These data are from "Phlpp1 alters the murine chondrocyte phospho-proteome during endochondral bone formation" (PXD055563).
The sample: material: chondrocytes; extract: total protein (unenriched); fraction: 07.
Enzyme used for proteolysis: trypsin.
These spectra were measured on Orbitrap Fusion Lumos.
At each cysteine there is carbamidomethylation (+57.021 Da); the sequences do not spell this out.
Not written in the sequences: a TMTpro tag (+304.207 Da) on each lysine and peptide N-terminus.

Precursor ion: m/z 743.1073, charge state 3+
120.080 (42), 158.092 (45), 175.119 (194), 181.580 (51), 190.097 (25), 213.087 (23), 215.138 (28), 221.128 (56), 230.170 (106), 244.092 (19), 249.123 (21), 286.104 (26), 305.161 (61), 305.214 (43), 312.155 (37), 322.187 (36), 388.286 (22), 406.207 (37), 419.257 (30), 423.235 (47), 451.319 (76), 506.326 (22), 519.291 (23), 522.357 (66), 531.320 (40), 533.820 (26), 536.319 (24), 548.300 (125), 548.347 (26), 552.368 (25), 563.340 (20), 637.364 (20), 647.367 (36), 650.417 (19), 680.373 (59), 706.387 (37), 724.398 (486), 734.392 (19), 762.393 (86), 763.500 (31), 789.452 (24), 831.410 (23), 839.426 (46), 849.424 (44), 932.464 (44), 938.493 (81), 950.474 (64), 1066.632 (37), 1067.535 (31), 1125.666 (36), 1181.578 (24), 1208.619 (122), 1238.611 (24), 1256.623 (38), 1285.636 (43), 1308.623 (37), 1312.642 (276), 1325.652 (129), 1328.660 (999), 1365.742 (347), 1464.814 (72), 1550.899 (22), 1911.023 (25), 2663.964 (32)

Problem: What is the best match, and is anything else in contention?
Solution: SRPPPINSPDVLQAK (prob. 99%)

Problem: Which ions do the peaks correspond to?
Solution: b11-NH3 2+ = 724.398; b10 = 1365.742; y1 = 451.319; b11 = 1464.814; y2 = 522.357; whole tag = 305.214; b2-NH3 = 531.320; PDV internal = 312.155; b7 = 1066.632; y4 = 763.500; b2 = 548.347; b7 2+ = 533.820; b12 2+ = 789.452; PPPIN internal = 519.291; y3 = 650.417
Another precursor seems to contribute: NEVDSTLTFR/2 at m/z 743.40, with y1 = 175.119; y2 = 322.187; y3 = 423.235; y4 = 536.319; b2 = 548.300; y5 = 637.364; b3 = 647.367; b4 = 762.393; y7 = 839.426; b5 = 849.424; y8 = 938.493; b6 = 950.474; y9 = 1067.535